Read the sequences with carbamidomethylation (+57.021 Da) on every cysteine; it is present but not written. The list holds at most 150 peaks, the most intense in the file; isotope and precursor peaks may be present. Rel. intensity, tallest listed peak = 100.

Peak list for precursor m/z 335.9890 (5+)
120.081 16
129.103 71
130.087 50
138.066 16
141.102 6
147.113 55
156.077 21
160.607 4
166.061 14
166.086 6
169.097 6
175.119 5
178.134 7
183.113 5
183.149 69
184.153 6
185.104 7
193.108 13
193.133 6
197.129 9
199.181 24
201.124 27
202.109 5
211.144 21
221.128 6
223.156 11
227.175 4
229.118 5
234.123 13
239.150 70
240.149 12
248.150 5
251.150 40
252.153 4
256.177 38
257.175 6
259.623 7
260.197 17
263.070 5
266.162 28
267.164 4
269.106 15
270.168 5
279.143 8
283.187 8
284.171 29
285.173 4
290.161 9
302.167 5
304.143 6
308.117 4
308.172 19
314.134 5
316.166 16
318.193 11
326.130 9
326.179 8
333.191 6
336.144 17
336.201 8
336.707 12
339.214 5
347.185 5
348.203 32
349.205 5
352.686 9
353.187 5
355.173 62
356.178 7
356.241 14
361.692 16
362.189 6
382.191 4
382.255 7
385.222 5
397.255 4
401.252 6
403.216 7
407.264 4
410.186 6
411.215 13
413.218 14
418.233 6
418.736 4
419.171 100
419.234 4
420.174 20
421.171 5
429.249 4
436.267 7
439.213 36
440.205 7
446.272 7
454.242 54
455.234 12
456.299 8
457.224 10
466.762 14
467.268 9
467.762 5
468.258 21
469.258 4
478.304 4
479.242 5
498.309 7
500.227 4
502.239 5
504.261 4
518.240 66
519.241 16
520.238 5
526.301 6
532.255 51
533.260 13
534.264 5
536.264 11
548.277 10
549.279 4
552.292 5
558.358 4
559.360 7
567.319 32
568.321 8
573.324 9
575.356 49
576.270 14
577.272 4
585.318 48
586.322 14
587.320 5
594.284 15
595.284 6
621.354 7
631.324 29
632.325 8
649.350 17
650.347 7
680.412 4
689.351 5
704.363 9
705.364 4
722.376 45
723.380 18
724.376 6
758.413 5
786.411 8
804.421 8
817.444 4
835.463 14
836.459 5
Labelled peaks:
120.081 → b2-NH3++
129.103 → y1-H2O+
130.087 → y1-NH3+
147.113 → y1+
193.108 → b3-H2O++
202.109 → b3++
239.150 → b2-NH3+
256.177 → b2+
259.623 → b4++
266.162 → y2-H2O+
267.164 → y2-H2O+ isotope
284.171 → y2+
285.173 → y2+ isotope
308.172 → GLH internal
316.166 → b5++
326.130 → HMG internal
339.214 → b3-CH4SO+
348.203 → PLH internal
349.205 → PLH internal isotope
361.692 → y6++
382.191 → LHM internal
397.255 → y3+
403.216 → b3+
418.233 → y7++
418.736 → y7++ isotope
419.171 → RM[+15.9949]D internal
419.234 → y7++ 2nd isotope
420.174 → RM[+15.9949]D internal isotope
436.267 → y4-H2O+
439.213 → LHMG internal
454.242 → b4-CH4SO+
466.762 → y8++
467.268 → y8++ isotope
479.242 → PLHM internal
500.227 → b4-H2O+
518.240 → b4+
519.241 → b4+ isotope
532.255 → RM[+15.9949]DL internal
533.260 → RM[+15.9949]DL internal isotope
534.264 → RM[+15.9949]DL internal 2nd isotope
536.264 → PLHMG internal
585.318 → y5+
586.322 → y5+ isotope
587.320 → y5+ 2nd isotope
631.324 → b5+
632.325 → b5+ isotope
649.350 → PLHMGL internal
680.412 → b6-CH4SO+
722.376 → y6+
723.380 → y6+ isotope
835.463 → y7+
836.459 → y7+ isotope
Leading candidate: VRM[+15.9949]DLLPLHMGLHK
ID confidence: 99%
Modifications: oxidation on M3; Error: +1.4 ppm; Intensity explained: 53%; Protein match: Protein-glutamine gamma-glutamyltransferase 2 (TGM2, P21980); Organism: Homo sapiens; Neutral mass: 1674.909 Da

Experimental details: Sample organism: Homo sapiens. The sample: material: cell line; strain: OVCAR5. For digestion, trypsin was used. Fragmentation used: HCD.